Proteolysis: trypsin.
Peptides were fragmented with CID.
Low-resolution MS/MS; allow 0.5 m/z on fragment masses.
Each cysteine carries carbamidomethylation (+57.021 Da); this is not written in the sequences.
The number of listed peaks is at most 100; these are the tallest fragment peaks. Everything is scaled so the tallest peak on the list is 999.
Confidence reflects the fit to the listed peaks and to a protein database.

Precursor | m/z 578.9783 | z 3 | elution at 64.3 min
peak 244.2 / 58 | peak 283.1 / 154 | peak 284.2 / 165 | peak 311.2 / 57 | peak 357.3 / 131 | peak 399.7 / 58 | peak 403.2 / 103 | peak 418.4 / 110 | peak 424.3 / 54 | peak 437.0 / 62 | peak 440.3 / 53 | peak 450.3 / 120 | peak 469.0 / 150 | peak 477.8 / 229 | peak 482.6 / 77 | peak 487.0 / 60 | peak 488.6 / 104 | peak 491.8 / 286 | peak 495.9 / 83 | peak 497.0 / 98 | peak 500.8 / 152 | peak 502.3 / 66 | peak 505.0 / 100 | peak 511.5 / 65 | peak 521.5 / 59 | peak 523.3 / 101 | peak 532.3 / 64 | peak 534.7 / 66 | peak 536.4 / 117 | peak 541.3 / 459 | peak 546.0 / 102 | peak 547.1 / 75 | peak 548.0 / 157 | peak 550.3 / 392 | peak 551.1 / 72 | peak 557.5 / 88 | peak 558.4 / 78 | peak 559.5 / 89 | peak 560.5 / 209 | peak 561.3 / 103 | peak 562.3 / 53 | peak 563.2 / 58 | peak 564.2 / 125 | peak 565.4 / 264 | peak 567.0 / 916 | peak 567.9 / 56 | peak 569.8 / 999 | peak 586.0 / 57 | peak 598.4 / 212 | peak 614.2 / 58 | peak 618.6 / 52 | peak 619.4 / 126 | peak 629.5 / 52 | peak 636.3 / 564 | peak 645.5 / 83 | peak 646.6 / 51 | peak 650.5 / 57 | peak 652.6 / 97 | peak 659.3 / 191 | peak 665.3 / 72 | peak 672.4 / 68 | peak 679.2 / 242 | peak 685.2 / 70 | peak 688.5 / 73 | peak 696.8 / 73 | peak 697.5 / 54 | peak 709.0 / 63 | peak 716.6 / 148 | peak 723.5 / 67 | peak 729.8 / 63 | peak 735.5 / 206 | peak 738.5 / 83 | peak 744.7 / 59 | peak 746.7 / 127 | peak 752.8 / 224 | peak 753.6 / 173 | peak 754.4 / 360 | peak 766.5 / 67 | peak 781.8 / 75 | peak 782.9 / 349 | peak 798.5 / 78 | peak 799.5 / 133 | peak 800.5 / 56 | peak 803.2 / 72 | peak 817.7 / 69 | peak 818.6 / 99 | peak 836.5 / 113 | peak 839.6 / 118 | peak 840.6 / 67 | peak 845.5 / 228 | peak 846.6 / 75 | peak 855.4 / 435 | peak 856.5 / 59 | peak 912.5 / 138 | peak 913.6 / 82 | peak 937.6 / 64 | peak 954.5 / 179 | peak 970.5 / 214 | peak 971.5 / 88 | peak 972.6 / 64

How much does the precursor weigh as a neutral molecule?
A neutral mass of 1733.913 Da follows from (m/z − 1.00728) × 3.

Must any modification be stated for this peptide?
No modifications to list.

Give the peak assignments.
418.4 [y4] | 565.4 [y5] | 636.3 [y6] | 735.5 [y7] | 836.5 [y8] | 937.6 [y9] | 782.9 [y15^2] | 818.6 [y16^2] | 798.5 [b8] | 450.3 [b9^2] | 500.8 [b10^2] | 550.3 [b11^2] | 586.0 [b12^2] | 766.5 [b15^2] | 619.4 [y6-NH3] | 284.2 [b3-H2O] | 440.3 [b4-H2O] | 541.3 [b11-H2O^2]

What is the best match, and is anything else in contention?
VAMRPGSVTTVAFVDGK (prob. 99%)

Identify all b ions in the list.
b8, b9, b10, b11, b12 and b15.